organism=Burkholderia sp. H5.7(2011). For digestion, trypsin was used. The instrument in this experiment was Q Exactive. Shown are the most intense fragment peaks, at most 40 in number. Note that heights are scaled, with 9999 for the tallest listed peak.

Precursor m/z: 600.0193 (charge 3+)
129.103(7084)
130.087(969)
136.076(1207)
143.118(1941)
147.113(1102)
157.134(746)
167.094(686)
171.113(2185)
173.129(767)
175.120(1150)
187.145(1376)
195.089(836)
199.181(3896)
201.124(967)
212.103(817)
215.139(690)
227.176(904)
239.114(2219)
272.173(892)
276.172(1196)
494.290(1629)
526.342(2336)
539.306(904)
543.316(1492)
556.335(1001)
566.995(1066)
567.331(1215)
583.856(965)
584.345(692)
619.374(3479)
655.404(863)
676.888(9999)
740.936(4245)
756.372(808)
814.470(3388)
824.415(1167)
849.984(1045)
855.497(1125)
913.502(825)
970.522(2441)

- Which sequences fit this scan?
  VAFKDADVALLVGARPR [0.99]

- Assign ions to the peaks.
    143.118 a2
  171.113 b2
  175.120 y1
  199.181 int LL-CO
  227.176 int LL
  272.173 y2
  276.172 int FK
  494.290 y14+++
  526.342 y10++
  539.306 y5-NH3
  543.316 y15+++
  556.335 y5
  566.995 y16+++
  567.331 y16+++ isotope
  583.856 y11++
  619.374 y12++
  655.404 y6
  676.888 y13++
  740.936 y14++
  814.470 y15++
  849.984 y16++